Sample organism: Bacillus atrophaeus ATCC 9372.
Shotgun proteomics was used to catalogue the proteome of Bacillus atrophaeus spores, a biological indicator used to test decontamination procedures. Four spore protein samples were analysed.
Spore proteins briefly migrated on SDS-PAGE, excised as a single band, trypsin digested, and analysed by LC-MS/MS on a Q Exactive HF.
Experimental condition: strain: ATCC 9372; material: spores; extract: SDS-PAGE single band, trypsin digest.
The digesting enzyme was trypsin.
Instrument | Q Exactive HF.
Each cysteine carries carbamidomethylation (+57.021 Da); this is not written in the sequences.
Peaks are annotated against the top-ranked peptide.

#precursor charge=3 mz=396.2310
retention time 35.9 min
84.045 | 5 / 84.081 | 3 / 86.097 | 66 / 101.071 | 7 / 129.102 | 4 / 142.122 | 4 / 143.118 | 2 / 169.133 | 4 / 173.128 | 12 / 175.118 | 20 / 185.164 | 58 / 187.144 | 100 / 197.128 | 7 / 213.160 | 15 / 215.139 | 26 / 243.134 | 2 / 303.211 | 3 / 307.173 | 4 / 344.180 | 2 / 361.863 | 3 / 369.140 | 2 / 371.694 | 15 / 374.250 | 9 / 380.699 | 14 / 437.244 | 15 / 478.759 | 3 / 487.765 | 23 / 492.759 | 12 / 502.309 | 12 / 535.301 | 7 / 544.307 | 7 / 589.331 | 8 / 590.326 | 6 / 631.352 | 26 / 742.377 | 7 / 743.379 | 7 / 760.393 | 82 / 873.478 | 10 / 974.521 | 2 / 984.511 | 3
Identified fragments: 175.118 (y1) | 303.211 (y2) | 374.250 (y3) | 502.309 (y4) | 631.352 (y5) | 760.393 (y6) | 380.699 (y6^2+) | 873.478 (y7) | 437.244 (y7^2+) | 974.521 (y8) | 487.765 (y8^2+) | 544.307 (y9^2+) | 213.160 (b2) | 307.173 (y5-H2O^2+) | 742.377 (y6-H2O) | 371.694 (y6-H2O^2+) | 478.759 (y8-H2O^2+) | 535.301 (y9-H2O^2+) | 185.164 (a2) | 187.144 (internal LT-CO) | 197.128 (internal LT-H2O) | 215.139 (internal LT) | 243.134 (internal IE) | 344.180 (internal TIE) | 84.045 (imm E-H2O) | 84.081 (imm K-NH3) | 86.097 (imm L/I) | 101.071 (imm Q)
Best match: VLTIEEQAKR, probability 0.99
Mods: none
Elemental formula: C51H91N15O17
Mass error: -0.5 ppm
Share of listed intensity explained: 89%
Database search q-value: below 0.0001
Protein: Malate dehydrogenase (BATR1942_12745, A0ABM5M063)
Taxon: Bacillus atrophaeus